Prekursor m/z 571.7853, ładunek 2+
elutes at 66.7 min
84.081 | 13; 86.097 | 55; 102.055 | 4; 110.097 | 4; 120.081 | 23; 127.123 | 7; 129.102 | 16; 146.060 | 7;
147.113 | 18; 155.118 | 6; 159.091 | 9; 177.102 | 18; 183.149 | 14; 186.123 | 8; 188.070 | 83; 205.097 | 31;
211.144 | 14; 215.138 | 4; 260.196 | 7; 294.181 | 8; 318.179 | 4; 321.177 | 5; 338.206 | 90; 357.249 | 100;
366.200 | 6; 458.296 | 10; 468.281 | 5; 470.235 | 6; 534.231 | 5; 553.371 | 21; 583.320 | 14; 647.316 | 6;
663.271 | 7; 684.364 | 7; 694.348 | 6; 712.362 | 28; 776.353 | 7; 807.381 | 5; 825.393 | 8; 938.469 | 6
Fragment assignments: 86.097 (imm. L/I); 205.097 (b2); 120.081 (imm. F); 177.102 (a2); 84.081 (imm. K-17); 159.091 (imm. W); 825.393 (b8); 938.469 (b9); 807.381 (b8-18); 318.179 (y2)
Ranking:
  GFGKSFNSLW: highly likely
Modifications: none | Elemental formula: C55H75N13O14 | Calculated mass: 1141.5556 Da | Bond coverage: 3 of 9 | Source protein: Ameloblastin (AMBN, Q9NP70) | Residues: 66-75 | Taxon: Homo sapiens | Observed mass: 1141.556 Da | Stretches of unproven order: G1-F2, G3-S8

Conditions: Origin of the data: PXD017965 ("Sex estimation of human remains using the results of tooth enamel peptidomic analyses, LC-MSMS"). The sample derives from Homo sapiens. The sample: material: tooth enamel (archaeological remains). Keep in mind that nobody digested this sample with a protease before measuring it. MS instrument: Q Exactive.